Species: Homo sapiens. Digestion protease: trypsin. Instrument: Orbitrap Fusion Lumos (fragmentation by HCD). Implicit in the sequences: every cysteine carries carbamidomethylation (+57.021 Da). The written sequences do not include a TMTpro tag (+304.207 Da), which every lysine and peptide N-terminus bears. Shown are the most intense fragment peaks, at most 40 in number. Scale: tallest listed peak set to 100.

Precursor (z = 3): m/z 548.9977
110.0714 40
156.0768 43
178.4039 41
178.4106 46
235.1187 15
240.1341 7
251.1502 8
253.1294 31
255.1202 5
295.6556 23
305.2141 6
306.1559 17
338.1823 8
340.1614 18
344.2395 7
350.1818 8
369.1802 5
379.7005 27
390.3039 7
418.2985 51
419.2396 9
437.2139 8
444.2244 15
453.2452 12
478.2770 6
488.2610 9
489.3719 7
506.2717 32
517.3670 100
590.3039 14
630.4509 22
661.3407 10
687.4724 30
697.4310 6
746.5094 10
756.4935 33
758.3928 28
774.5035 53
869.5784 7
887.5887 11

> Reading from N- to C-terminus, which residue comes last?
Histidine (H)

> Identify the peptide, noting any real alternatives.
LVIGSLPAHLSPH (confident)

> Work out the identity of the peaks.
{"110.0714": "H immonium", "156.0768": "y1", "235.1187": "y2-18", "251.1502": "internal HL", "253.1294": "y2", "295.6556": "y5^2", "305.2141": "cleaved tag", "306.1559": "internal PAH", "338.1823": "internal HLS", "340.1614": "y3", "379.7005": "y7^2", "390.3039": "a1", "418.2985": "b1", "419.2396": "internal LPAH", "453.2452": "y4", "489.3719": "a2", "506.2717": "internal PAHLS", "517.3670": "b2", "590.3039": "y5", "630.4509": "b3", "661.3407": "y6", "687.4724": "b4", "746.5094": "a5", "756.4935": "b5-18", "758.3928": "y7", "774.5035": "b5", "869.5784": "b6-18", "887.5887": "b6"}

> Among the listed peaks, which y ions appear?
y1, y2, y3, y4, y5, y6 and y7.